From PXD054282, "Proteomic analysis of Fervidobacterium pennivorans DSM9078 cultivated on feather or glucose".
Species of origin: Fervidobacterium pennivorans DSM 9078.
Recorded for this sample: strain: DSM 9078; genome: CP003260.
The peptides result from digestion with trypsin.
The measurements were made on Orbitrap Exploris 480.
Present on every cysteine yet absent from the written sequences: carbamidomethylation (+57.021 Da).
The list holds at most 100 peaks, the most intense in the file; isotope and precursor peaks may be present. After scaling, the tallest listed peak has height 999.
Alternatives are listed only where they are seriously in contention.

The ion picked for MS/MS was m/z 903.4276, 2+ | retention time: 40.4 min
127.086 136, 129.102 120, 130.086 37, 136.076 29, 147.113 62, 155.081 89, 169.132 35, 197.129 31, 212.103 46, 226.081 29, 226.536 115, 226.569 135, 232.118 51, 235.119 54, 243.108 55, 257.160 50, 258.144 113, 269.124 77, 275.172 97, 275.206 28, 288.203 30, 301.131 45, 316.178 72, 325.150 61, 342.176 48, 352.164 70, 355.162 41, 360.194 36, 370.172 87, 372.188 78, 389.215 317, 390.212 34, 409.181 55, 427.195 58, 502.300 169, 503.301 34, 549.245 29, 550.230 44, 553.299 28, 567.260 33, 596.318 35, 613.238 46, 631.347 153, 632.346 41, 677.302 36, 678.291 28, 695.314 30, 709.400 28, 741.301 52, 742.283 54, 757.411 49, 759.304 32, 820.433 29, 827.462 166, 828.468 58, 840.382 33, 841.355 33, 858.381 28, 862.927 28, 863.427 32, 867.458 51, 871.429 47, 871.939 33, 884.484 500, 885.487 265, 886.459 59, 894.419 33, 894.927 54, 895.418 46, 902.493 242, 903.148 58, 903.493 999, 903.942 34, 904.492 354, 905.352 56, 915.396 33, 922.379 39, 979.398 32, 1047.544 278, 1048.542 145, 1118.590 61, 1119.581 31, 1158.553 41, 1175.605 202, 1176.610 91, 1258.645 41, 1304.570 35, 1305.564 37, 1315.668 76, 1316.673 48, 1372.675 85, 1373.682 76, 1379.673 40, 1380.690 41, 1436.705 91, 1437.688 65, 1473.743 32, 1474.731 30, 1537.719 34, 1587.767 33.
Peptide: GPNTGGM[Oxidation]GAYGPVEINQK
P(correct): 0.99
Close rivals: n/a
Mods: oxidation on M7; Molecular formula: C76H120N22O27S; Precursor error: -0.4 ppm; Backbone bonds with an ion: 14 of 17; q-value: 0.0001; Protein: phosphoribosylamine--glycine ligase (Ferpe_1968, H9UES3); Position in protein: 220-237; Neutral mass: 1804.841 Da
Interpreted peaks: 884.48 [y8], 389.22 [y3], 1047.54 [y9], 885.49 [y8 iso1], 1175.61 [y11], 502.30 [y4], 827.46 [y7], 631.35 [y5], 1048.54 [y9 iso1], 127.09 [a2], 129.10 [y1-H2O], 258.14 [y2-NH3], 275.17 [y2], 1176.61 [y11 iso1], 1436.71 [y14], 155.08 [b2], 370.17 [b4], 372.19 [y3-NH3], 269.12 [b3], 1315.67 [y13-CH4SO], 352.16 [b4-H2O], 147.11 [y1], 1118.59 [y10], 828.47 [y7 iso1], 427.20 [b5], 905.35 [b10-NH3], 243.11 [internal NQ], 409.18 [b5-H2O], 894.93 [precursor-NH3^2], 742.28 [b9-NH3], 741.30 [b9-H2O], 867.46 [y8-NH3], 257.16 [y2-H2O], 342.18 [a4], 1316.67 [y13-CH4SO iso1], 871.43 [precursor-CH4SO^2], 613.24 [b7-H2O], 212.10 [internal PN], 1258.65 [y12-CH4SO], 632.35 [y5 iso1], 1379.67 [y13], 922.38 [b10], 1305.56 [b14 iso1], 130.09 [y1-NH3], 169.13 [internal PV-CO], 1304.57 [b14], 503.30 [y4 iso1], 1537.72 [y15], 1587.77 [y16-CH4SO], 915.40 [b11-CH4SO], 894.42 [precursor-H2O^2], 759.30 [b9], 979.40 [b11], 1473.74 [y15-CH4SO], 197.13 [internal PV], 695.31 [b9-CH4SO], 136.08 [imm. Y], 553.30 [internal PVEIN]